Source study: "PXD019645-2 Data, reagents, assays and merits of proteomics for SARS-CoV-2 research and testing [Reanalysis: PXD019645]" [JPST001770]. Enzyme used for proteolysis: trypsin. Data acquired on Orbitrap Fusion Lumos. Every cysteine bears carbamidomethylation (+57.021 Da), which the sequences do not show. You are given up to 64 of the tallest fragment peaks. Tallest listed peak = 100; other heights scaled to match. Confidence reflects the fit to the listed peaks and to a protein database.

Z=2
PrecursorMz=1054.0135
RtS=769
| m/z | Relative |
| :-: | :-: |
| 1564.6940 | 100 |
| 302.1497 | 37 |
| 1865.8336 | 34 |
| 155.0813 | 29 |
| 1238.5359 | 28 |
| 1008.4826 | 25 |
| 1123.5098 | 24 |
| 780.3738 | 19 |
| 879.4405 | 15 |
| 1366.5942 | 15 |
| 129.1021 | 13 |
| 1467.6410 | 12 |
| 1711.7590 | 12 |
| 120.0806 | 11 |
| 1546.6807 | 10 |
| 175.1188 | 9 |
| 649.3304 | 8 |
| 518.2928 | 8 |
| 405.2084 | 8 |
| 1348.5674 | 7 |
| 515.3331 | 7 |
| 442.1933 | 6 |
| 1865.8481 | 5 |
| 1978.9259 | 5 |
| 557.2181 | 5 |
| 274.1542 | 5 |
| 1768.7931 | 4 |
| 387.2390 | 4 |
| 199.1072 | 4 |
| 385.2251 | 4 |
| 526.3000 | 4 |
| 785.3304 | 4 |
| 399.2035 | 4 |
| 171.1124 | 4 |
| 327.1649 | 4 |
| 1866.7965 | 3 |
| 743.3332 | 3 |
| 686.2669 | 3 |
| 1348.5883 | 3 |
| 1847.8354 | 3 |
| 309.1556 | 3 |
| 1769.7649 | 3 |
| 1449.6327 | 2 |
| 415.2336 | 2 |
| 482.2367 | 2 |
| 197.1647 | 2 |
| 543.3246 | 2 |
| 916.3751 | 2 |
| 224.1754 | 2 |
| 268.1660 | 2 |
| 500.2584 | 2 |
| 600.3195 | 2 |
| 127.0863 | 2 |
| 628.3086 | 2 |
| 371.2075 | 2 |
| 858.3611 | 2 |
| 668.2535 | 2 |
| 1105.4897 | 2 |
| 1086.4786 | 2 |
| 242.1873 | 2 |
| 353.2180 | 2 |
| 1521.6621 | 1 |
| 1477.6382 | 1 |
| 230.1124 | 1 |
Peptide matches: {"KLPGFPTQDDEVMMLTER": "very strong"}
Calculated monoisotopic mass: 2106.0126 Da | Precursor error: -0.1 ppm | Share of listed intensity explained: 86% | Bonds covered: 16 of 17
Matched peaks: 175.12 = y1+; 405.21 = y3+; 518.29 = y4+; 649.33 = y5+; 780.37 = y6+; 879.44 = y7+; 1008.48 = y8+; 1123.51 = y9+; 1238.54 = y10+; 1366.59 = y11+; 1467.64 = y12+; 1564.69 = y13+; 1711.76 = y14+; 1768.79 = y15+; 1865.83 = y16+; 1978.93 = y17+; 242.19 = b2+; 543.32 = b5+; 1105.49 = y9-H2O+; 1348.59 = y11-H2O+; 1449.63 = y12-H2O+; 1546.68 = y13-H2O+; 1847.84 = y16-H2O+; 224.18 = b2-H2O+; 526.30 = b5-NH3+; 515.33 = a5+; 127.09 = internal PG-CO; 155.08 = internal PG; 171.11 = internal PT-CO; 199.11 = internal PT; 230.11 = internal TQ; 268.17 = internal LPG; 302.15 = internal PGF; 309.16 = internal PTQ-H2O; 327.16 = internal PTQ; 399.20 = internal PGFP; 415.23 = internal LPGF; 442.19 = internal PTQD; 557.22 = internal PTQDD; 628.31 = internal PGFPTQ; 120.08 = imm F